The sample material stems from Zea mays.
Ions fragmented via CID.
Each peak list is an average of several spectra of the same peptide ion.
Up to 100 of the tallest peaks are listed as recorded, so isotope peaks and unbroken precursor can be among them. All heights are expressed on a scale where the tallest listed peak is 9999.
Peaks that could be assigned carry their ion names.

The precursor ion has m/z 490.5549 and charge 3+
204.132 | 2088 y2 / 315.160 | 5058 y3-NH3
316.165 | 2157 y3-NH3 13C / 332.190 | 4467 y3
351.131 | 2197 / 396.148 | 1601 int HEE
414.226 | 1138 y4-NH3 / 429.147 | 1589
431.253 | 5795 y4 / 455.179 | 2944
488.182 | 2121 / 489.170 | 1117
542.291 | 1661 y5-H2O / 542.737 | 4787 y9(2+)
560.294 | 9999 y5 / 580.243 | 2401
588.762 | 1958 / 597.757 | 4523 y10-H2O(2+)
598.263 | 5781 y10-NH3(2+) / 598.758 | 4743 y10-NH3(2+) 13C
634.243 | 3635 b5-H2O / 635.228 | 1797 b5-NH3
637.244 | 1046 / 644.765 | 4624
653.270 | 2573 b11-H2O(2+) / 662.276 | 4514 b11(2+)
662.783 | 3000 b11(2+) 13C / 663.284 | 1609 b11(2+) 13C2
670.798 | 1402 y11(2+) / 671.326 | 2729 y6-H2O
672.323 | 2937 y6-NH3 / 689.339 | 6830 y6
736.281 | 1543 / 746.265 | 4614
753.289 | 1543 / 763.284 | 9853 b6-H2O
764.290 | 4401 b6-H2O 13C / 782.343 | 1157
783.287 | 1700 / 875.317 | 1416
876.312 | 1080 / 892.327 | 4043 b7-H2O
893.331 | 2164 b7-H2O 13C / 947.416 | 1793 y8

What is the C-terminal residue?
Lysine (K).

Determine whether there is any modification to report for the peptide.
No, there is none to report.

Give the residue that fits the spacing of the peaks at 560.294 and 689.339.
A difference of 129.045 is observed; it matches glutamate (E), residue mass 129.043.

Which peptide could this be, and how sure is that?
* EQQHEEEEVQGK: high, 99%

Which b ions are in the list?
b11.

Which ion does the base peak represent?
For m/z 560.294, the assignment is y5: the last 5 residues (EVQGK), charge 1+.